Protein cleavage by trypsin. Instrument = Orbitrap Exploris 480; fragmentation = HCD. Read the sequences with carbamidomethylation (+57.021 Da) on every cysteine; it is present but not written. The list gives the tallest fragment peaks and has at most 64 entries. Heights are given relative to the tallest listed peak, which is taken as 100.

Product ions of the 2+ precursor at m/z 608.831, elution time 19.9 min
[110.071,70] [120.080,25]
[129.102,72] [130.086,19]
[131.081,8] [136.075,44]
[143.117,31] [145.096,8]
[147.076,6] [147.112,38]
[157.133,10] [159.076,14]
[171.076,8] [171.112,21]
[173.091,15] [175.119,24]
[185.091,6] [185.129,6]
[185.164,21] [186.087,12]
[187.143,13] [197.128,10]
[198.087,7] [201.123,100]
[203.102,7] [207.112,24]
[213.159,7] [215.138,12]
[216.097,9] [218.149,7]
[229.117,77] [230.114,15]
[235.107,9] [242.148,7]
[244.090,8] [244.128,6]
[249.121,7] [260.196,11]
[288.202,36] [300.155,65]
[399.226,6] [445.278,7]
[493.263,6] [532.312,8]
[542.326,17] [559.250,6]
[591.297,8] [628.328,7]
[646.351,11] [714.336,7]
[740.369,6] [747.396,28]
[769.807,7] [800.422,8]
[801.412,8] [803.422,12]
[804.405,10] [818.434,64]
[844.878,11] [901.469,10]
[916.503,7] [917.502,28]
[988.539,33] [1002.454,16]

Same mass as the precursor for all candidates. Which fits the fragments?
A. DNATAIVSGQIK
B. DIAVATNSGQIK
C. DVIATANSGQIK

Option B, DIAVATNSGQIK. Matching b and y ions: 4 for A, 12 for B and 7 for C.

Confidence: confident
Peaks accounted for: y1-H2O 129.102 | y1-NH3 130.086 | internal AV-CO 143.117 | internal AT-CO 145.096 | y1 147.112 | internal IA-CO 157.133 | internal AV 171.112 | internal AT 173.091 | internal IA 185.129 | internal GQ 186.087 | internal TN-H2O 198.087 | a2 201.123 | internal TN 216.097 | b2 229.117 | internal QI 242.148 | y2 260.196 | b3 300.155 | b4 399.226 | y4 445.278 | y5 532.312 | y6 646.351 | y7 747.396 | y8-H2O 800.422 | y8-NH3 801.412 | y8 818.434 | y9 917.502 | y10 988.539